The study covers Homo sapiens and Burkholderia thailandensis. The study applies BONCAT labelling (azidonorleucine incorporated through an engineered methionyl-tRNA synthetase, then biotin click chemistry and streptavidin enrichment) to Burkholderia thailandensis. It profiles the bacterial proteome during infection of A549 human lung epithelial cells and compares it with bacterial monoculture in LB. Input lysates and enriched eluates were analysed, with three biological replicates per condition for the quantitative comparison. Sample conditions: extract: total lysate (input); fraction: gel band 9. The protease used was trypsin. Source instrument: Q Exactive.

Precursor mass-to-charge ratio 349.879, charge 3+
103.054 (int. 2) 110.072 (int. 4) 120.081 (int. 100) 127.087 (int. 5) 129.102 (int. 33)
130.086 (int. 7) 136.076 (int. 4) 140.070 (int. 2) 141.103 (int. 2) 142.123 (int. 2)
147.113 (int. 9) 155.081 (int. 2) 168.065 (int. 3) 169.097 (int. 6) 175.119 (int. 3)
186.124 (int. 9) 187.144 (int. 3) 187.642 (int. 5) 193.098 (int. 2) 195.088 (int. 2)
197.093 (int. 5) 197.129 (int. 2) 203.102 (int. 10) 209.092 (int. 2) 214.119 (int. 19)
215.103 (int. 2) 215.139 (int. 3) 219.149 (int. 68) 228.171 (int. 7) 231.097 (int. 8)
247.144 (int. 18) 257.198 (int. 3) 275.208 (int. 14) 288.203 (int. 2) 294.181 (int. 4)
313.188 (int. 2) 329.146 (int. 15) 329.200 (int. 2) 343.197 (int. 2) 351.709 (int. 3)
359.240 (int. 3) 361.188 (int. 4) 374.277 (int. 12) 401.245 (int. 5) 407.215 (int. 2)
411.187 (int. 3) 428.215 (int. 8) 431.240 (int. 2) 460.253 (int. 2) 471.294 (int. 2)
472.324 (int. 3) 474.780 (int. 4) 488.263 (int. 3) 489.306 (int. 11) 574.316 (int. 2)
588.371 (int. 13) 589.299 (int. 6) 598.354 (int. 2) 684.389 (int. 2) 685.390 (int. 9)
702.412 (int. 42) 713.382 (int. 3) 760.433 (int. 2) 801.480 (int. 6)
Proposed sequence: VFVNVDVKK (confidence 99%)
Modifications: none
Elemental formula: C49H82N12O13
Cleavages seen: 8 of 8
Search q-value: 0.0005
Observed mass: 1046.615 Da
Stretches of unproven order: none
Annotated peaks: 120.081 = immonium F, 219.149 = a2, 702.412 = y6, 129.102 = y1-H2O, 214.119 = internal-VN, 247.144 = b2, 329.146 = internal-NVD, 275.208 = y2, 588.371 = y5, 374.277 = y3, 489.306 = y4, 147.113 = y1, 685.390 = y6-NH3, 186.124 = internal-VN-CO, 428.215 = internal-VNVD, 130.086 = y1-NH3, 228.171 = internal-VK, 801.480 = y7, 187.642 = y3^2, 401.245 = y7^2, 361.188 = internal-FVN, 474.780 = y8^2, 257.198 = y2-H2O, 351.709 = y6^2, 215.103 = internal-VD, 313.188 = internal-VNV, 460.253 = b4, 471.294 = y4-H2O, 343.197 = y6-NH3^2